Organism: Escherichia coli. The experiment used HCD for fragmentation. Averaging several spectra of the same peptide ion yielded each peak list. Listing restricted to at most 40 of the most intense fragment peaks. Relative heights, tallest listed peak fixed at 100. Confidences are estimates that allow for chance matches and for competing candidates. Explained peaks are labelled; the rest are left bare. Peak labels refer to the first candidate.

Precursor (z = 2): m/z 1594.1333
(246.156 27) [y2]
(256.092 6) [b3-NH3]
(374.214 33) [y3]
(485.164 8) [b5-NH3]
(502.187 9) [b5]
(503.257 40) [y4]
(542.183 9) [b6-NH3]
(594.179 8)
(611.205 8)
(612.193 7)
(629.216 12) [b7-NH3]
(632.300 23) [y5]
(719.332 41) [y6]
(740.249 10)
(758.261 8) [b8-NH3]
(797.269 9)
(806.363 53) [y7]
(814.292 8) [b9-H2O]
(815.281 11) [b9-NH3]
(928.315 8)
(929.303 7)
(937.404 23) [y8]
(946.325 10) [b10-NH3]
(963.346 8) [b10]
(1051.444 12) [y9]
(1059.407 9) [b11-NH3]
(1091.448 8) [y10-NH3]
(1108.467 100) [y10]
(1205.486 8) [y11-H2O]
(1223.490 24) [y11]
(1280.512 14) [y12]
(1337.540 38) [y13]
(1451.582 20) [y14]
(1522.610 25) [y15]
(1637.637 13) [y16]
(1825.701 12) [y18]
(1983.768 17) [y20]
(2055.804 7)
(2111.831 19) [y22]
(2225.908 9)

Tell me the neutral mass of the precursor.
Applying (m/z − 1.00728) × 2 yields 3186.252 Da.

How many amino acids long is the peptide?
The peptide is 33 residues long.

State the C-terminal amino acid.
Arginine, R.

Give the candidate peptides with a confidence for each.
NASNDGSEGMLGAGTGMDANGGN(deam)GNMSSEEQAR
Chance of being right: 0.99